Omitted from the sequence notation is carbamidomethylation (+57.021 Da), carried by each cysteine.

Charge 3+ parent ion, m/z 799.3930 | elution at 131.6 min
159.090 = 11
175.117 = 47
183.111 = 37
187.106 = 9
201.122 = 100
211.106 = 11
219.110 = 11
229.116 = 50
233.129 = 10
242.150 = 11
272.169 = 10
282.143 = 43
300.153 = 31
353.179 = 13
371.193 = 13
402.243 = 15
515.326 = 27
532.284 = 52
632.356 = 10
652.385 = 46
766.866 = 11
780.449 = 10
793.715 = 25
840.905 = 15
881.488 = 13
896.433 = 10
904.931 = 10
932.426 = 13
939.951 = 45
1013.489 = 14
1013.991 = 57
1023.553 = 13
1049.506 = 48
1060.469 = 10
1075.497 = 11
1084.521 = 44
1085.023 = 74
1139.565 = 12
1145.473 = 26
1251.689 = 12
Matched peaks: y1 at 175.117, a2 at 201.122, b2-H2O at 211.106, int(AF) at 219.110, b2 at 229.116, int(VAA) at 242.150, b3-H2O at 282.143, b3 at 300.153, b4-H2O at 353.179, b4 at 371.193, y3 at 402.243, y4 at 515.326, y5 at 652.385, y14++ at 766.866, y6 at 780.449, prec-NH3+++ at 793.715, y7 at 881.488, y17++ at 939.951, y18++ at 1013.489, y9 at 1023.553, y20++ at 1084.521, y20++ iso1 at 1085.023, b11 at 1145.473
Putative peptide: EVAAFAQFGSDLDAATQHLLNR, carrying a sodium ion in place of a proton (+21.982 Da) at an undetermined site (probable)
Observed mass: 2395.157 Da

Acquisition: Cleaved with trypsin. The measurements were made on Q Exactive.